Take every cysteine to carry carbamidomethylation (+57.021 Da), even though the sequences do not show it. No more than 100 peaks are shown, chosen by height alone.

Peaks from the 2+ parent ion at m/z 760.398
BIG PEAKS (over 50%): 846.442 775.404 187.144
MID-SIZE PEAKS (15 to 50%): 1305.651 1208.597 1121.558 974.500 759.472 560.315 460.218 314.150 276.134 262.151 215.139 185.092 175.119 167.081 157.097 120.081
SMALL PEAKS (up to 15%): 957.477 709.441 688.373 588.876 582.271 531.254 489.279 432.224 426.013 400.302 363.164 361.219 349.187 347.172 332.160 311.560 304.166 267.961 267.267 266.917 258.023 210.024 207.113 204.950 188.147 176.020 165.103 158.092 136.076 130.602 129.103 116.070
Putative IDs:
1) TLPSFQASQAQVSR (99%)
Modified residues: none; Calculated monoisotopic mass: 1518.7791 Da; Explained intensity: 83%; Cleavages seen: 12 of 13; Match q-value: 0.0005; Source protein: Pyruvate dehydrogenase E1 component subunit alpha (pdhA, Q31LU5); Species: Synechococcus elongatus; Neutral mass: 1518.781 Da; Order not fixed by the main ion series: T1-L2
Labelled peaks: 120.081 is F immonium, 157.097 is int PS-CO, 158.092 is y1-NH3, 167.081 is int PS-H2O, 175.119 is y1, 185.092 is int PS, 187.144 is a2, 188.147 is a2 isotope, 215.139 is b2, 262.151 is y2, 276.134 is int FQ, 314.150 is int PSF-H2O, 332.160 is int PSF, 347.172 is int FQA, 361.219 is y3, 363.164 is int SFQ, 460.218 is int PSFQ, 489.279 is y4, 531.254 is int PSFQA, 560.315 is y5, 688.373 is y6, 775.404 is y7, 846.442 is y8, 957.477 is y9-NH3, 974.500 is y9, 1121.558 is y10, 1208.597 is y11, 1305.651 is y12

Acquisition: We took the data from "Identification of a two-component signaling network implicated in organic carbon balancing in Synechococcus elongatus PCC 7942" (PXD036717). The specimen is from Synechococcus elongatus PCC 7942 = FACHB-805. Recorded for this sample: strain: PCC 7942; material: cells; genotype: sucrose export strain (CscB-SPS); extract: streptavidin-enriched biotinylated proteins; comparison: NblS-APEX2 bait versus parent strain without fusion. Peptides were produced with trypsin as the protease. Tandem mass spectra were obtained on Q Exactive. Fragment peaks have been charge-reduced to 1+ wherever their charge could be determined.